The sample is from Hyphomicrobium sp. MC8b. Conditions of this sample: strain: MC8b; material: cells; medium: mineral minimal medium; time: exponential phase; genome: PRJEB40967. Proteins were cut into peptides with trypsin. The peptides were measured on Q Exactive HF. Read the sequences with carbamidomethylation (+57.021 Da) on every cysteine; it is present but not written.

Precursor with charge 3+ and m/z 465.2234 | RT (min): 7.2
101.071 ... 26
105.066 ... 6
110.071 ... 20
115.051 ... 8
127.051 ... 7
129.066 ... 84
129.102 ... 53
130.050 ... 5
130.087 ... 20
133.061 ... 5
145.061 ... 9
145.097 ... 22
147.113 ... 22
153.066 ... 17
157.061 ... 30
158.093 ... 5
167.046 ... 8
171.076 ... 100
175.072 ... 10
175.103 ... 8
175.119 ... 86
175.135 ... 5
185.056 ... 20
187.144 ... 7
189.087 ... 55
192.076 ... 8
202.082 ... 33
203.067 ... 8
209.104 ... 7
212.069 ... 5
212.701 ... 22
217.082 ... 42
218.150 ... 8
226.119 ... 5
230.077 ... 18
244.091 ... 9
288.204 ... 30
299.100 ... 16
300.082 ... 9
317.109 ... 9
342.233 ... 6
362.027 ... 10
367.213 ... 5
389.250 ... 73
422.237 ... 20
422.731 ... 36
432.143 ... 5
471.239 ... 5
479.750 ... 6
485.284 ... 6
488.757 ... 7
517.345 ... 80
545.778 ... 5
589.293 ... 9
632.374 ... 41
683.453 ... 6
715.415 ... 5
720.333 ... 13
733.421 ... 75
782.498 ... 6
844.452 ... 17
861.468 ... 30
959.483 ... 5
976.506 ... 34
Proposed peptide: TDSNDQTDKTIR, high
Monoisotopic mass: 1392.6481 Da; Matched intensity: 57%; Bond coverage: 9 of 11; Observed mass: 1392.648 Da; Residues the ladder does not order: T1-D2, D5-Q6
Fragment assignments:
101.071 ... 26 imm(Q)
105.066 ... 6 ?
110.071 ... 20 ?
115.051 ... 8 ?
127.051 ... 7 ?
129.066 ... 84 ?
129.102 ... 53 ?
130.050 ... 5 ?
130.087 ... 20 ?
133.061 ... 5 ?
145.061 ... 9 ?
145.097 ... 22 ?
147.113 ... 22 ?
153.066 ... 17 ?
157.061 ... 30 ?
158.093 ... 5 y1-NH3
167.046 ... 8 ?
171.076 ... 100 ?
175.072 ... 10 internal DS-CO
175.103 ... 8 ?
175.119 ... 86 y1
175.135 ... 5 ?
185.056 ... 20 internal DS-H2O
187.144 ... 7 ?
189.087 ... 55 a2
192.076 ... 8 ?
202.082 ... 33 internal SN
203.067 ... 8 internal DS
209.104 ... 7 ?
212.069 ... 5 ?
212.701 ... 22 ?
217.082 ... 42 b2
218.150 ... 8 ?
226.119 ... 5 ?
230.077 ... 18 internal ND
244.091 ... 9 internal DQ
288.204 ... 30 y2
299.100 ... 16 internal DSN-H2O
300.082 ... 9 ?
317.109 ... 9 internal DSN
342.233 ... 6 ?
362.027 ... 10 ?
367.213 ... 5 y6++
389.250 ... 73 y3
422.237 ... 20 y7-H2O++
422.731 ... 36 y7-NH3++
432.143 ... 5 ?
471.239 ... 5 ?
479.750 ... 6 y8-H2O++
485.284 ... 6 ?
488.757 ... 7 y8++
517.345 ... 80 y4
545.778 ... 5 y9++
589.293 ... 9 y10++
632.374 ... 41 y5
683.453 ... 6 ?
715.415 ... 5 y6-H2O
720.333 ... 13 ?
733.421 ... 75 y6
782.498 ... 6 ?
844.452 ... 17 y7-NH3
861.468 ... 30 ?
959.483 ... 5 y8-NH3
976.506 ... 34 y8